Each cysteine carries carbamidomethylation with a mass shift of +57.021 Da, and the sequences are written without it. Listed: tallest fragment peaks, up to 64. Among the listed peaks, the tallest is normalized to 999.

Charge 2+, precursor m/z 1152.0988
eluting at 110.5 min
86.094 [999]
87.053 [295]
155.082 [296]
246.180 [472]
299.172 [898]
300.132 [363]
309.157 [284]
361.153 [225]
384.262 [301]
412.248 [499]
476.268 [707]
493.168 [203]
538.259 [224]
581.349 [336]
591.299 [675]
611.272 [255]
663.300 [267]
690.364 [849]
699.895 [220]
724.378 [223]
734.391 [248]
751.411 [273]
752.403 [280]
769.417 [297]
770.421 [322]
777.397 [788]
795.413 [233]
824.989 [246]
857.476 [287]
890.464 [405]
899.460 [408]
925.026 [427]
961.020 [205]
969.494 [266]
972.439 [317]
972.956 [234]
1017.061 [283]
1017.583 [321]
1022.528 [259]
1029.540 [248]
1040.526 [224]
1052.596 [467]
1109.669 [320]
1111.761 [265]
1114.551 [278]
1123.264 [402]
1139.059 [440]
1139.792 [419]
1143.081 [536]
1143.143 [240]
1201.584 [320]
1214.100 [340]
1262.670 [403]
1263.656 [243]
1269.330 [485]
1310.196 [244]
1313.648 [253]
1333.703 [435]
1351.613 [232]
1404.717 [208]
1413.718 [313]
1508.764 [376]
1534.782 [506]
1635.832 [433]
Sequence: INAINAATEAACLVLSVDETVK selected as M+1
Confidence: highly likely
Formula: C98H168N26O35S | Monoisotopic mass: 2301.1886 Da | Matched intensity: 44% | Cleavages seen: 12 of 21 | From protein: T-complex protein 1 subunit eta (L484_018697, W9S7B2) | Position in protein: 580-601
Peak annotations:
86.094  immonium L/I
246.180  y2
299.172  b3
412.248  b4
476.268  y4
591.299  y5
690.364  y6
751.411  b8-18
752.403  b8-17
769.417  b8
770.421  b8 13C
777.397  y7
969.494  b10
1022.528  b11-18
1029.540  y20-17^2+
1040.526  b11
1143.081  p-17^2+
1262.670  y11
1313.648  b13
1333.703  y12
1404.717  y13
1508.764  b15-17

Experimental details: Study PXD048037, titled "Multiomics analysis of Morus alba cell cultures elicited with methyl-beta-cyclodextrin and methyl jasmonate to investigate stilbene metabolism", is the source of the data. The sample comes from Morus alba. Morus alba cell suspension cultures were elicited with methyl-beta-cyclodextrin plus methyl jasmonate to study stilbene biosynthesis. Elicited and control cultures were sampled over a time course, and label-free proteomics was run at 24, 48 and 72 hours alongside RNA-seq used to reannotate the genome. Protease: trypsin. Spectra were recorded on 6550 iFunnel Q-TOF LC/MS using CID fragmentation.